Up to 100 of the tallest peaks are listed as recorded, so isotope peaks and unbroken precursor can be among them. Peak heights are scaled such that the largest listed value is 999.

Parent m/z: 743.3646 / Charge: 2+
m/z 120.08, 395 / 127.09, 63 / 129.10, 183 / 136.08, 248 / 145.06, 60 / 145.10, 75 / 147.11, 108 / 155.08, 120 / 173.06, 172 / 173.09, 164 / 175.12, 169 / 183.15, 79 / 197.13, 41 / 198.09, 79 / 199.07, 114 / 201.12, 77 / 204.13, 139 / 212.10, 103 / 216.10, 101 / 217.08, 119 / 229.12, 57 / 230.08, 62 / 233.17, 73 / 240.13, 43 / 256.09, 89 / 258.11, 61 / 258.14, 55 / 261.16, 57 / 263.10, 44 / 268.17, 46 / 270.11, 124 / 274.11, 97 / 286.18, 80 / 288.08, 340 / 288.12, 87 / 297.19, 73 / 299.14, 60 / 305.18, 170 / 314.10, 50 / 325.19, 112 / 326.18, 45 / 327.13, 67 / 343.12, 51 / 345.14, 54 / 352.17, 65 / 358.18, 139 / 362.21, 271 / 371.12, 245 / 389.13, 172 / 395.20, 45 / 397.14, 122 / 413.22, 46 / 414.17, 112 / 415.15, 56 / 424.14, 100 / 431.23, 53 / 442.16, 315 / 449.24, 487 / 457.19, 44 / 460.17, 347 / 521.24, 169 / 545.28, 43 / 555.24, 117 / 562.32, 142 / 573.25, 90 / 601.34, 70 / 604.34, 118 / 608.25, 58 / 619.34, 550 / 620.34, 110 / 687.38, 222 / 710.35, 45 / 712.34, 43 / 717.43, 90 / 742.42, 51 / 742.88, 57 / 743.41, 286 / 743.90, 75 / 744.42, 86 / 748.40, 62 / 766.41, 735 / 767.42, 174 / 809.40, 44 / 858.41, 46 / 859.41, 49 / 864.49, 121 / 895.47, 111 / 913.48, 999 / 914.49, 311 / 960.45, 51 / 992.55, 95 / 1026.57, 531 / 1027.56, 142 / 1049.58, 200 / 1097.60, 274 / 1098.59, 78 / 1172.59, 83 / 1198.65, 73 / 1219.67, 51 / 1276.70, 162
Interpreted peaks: 147.11 [y1], 204.13 [y2], 305.18 [y3], 362.21 [y4], 449.24 [y5], 562.32 [y6], 619.34 [y7], 766.41 [y8], 913.48 [y9], 1026.57 [y10], 1097.60 [y11], 1198.65 [y12], 173.06 [b2], 288.08 [b3], 389.13 [b4], 460.17 [b5], 573.25 [b6], 129.10 [y1-H2O], 431.23 [y5-H2O], 601.34 [y7-H2O], 748.40 [y8-H2O], 895.47 [y9-H2O], 371.12 [b4-H2O], 442.16 [b5-H2O], 555.24 [b6-H2O], 145.06 [a2], 145.10 [internal TA-CO], 155.08 [internal TA-H2O], 173.09 [internal TA], 198.09 [internal GTG-H2O], 199.07 [internal DT-H2O], 201.12 [internal LS], 216.10 [internal GTG], 217.08 [internal DT], 233.17 [internal LF-CO], 240.13 [internal GLS-H2O], 256.09 [internal GDT-H2O], 258.14 [internal GLS], 261.16 [internal LF], 268.17 [internal TAL-H2O], 270.11 [internal DTA-H2O], 274.11 [internal GDT], 286.18 [internal TAL], 288.12 [internal DTA], 345.14 [internal GDTA], 352.17 [internal FFG], 120.08 [imm(F)], 767.42 [y8 iso1], 914.49 [y9 iso1], 1027.56 [y10 iso1], 1098.59 [y11 iso1]
Hits:
* N[Deamidated]GDTALFFGLSGTGK - 99%
Molecular formula: C66H100N16O23 | Calculated mass: 1484.7147 Da | Error: -0.1 ppm | Bonds covered: 13 of 14 | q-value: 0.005 | Observed mass: 1484.715 Da | Residues whose order the peaks leave open: N1-G2

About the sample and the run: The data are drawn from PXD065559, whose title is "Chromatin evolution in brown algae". Conditions of this sample: organism: Undaria pinnatifida; medium: Provasoli enriched seawater; extract: acid-extracted histones, in-gel trypsin digest; method: Orbitrap Astral, data-dependent acquisition. Proteolysis: trypsin. Fragmentation method: HCD.